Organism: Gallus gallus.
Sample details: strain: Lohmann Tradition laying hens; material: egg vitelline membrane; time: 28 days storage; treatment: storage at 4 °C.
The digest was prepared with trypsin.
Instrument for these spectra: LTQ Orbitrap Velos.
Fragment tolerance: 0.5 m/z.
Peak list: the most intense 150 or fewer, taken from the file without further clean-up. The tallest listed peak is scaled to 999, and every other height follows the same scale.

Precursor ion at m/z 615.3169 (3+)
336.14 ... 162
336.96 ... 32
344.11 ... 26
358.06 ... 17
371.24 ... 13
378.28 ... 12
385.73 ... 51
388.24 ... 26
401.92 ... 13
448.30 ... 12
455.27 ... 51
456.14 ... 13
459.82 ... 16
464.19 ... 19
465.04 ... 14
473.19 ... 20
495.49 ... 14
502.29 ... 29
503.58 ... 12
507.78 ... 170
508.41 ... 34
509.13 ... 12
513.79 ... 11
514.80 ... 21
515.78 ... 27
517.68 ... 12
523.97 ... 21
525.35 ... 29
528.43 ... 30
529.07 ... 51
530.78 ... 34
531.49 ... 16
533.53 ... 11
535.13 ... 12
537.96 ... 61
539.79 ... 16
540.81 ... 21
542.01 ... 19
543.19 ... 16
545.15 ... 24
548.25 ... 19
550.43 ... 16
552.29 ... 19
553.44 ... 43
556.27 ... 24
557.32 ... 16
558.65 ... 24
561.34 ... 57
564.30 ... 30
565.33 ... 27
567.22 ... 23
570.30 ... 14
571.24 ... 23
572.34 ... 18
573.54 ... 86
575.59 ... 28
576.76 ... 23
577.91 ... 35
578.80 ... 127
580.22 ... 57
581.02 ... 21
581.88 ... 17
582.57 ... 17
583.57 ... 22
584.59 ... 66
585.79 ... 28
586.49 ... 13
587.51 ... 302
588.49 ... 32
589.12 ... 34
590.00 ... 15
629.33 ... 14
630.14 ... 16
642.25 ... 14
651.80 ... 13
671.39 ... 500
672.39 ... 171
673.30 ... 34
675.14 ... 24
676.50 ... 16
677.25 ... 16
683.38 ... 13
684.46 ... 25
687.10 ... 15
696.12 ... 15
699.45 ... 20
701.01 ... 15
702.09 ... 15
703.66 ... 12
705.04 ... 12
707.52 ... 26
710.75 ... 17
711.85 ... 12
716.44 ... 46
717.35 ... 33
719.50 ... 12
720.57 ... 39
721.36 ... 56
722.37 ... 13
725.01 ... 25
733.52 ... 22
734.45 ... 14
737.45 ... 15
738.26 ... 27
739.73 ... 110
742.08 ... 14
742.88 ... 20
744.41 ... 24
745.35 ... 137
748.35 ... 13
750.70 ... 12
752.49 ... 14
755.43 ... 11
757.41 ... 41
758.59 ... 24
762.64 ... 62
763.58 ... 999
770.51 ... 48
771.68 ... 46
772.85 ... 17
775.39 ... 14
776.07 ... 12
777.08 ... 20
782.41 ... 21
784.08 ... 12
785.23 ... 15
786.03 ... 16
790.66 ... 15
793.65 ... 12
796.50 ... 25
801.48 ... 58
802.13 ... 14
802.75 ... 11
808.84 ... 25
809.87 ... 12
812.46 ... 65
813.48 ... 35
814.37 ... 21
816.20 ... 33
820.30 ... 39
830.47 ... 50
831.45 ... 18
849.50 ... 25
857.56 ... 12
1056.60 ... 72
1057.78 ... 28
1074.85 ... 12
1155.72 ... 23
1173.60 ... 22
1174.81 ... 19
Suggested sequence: ELC(cam)GKEIPFVPNQGQK (99%)
Chemical formula: C81H130N22O25S; Calculated monoisotopic mass: 1842.9298 Da; Precursor error: -0.5 ppm; Bond coverage: 3 of 15; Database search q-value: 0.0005; From protein: Alpha-2-macroglobulin like 1 (A2ML1, A0A8V0ZQ48); Position in protein: 453-468; Taxon: Gallus gallus; Residues whose order the peaks leave open: E1-I7, P8-F9, P11-K16
What each peak is: {"336.14": "y6++", "507.78": "y9++", "587.51": "b10++", "671.39": "y6", "672.39": "y6 isotope", "770.51": "y7", "830.47": "b7", "831.45": "b7 isotope", "1173.60": "b10"}